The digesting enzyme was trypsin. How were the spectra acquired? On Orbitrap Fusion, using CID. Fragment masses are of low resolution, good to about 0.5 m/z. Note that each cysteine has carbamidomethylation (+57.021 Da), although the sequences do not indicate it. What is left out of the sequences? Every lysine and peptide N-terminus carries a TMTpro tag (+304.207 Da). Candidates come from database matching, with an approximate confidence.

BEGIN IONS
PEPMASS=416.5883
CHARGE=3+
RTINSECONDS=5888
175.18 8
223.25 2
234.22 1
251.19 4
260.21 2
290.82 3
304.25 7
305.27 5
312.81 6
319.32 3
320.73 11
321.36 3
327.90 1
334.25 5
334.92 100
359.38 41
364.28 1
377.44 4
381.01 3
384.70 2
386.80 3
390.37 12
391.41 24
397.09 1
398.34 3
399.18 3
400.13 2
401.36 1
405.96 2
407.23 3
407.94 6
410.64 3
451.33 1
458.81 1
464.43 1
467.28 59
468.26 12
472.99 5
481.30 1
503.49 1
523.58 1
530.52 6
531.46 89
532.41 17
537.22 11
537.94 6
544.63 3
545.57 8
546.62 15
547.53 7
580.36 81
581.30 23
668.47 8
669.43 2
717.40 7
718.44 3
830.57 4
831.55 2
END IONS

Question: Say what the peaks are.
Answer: y1 175.18 | y4++ 290.82 | y2 304.25 | b3++ 334.92 | y5++ 359.38 | a1 390.37 | b4++ 391.41 | y3 467.28 | y3 isotope 468.26 | b5++ 472.99 | b2 531.46 | b2 isotope 532.41 | b6++ 537.22 | y4 580.36 | y4 isotope 581.30 | b3 668.47 | b3 isotope 669.43 | y5 717.40 | y5 isotope 718.44 | y6 830.57 | y6 isotope 831.55

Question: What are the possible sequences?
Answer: ILHLYER - confident, 99%

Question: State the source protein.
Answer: Pyruvate carboxylase, mitochondrial (PC, P11498), residues 257 to 263.

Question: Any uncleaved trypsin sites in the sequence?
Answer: None were missed.